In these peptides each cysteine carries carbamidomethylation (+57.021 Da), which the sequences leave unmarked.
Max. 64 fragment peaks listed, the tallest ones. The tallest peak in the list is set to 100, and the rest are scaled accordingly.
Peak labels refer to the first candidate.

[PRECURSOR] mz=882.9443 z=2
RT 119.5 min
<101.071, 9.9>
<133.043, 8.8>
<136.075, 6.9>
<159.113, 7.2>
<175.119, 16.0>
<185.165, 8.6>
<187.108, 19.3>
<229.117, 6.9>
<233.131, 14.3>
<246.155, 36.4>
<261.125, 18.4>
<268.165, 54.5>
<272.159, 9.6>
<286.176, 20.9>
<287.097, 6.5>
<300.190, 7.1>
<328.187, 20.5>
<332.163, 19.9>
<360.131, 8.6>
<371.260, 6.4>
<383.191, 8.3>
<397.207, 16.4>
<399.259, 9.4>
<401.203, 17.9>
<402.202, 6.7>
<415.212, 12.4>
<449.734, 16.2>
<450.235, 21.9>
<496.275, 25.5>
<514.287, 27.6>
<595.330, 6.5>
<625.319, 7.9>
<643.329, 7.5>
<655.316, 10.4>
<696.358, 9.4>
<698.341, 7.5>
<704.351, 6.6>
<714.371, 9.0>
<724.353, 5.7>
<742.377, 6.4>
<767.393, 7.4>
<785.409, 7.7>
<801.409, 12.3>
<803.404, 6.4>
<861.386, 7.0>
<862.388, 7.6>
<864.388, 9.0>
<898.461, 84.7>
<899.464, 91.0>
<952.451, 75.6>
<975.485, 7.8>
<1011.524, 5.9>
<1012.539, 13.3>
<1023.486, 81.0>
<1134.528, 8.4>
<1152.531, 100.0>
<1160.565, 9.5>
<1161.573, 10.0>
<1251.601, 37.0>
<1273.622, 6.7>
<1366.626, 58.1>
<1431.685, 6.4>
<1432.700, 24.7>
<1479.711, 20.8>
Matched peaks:
175.119  y1
246.155  y2
655.316  y5
952.451  y8
1023.486  y9
1152.531  y10
1251.601  y11
1366.626  y12
1479.711  y13
187.108  b2
286.176  b3
399.259  b4
514.287  b5
864.388  y7-17
1134.528  y10-18
268.165  b3-18
496.275  b5-18
159.113  a2
229.117  int LD
300.190  int SVL
328.187  int VLD
Ranked matches: {"VSVLDVEAAPEFFDAR": "secure"}
Modified residues: none
Theoretical neutral mass: 1763.8730 Da
Precursor error: +0.6 ppm
Share of listed intensity explained: 52%
Cleavages seen: 10 of 15
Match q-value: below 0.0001
Observed mass: 1763.874 Da
Probable second peptide in the scan: TGIEPEAYLGQICAQLPPSALEER (3+), giving b3 272.159, b4 401.203, y7 801.409, y8 898.461

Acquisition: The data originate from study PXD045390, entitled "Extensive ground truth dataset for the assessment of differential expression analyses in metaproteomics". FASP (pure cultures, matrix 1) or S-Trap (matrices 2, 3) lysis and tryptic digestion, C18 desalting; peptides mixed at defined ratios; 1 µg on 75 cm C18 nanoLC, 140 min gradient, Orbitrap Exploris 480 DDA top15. The peptides come from proteins digested with trypsin. Mass spectrometer Orbitrap Exploris 480, fragmentation HCD.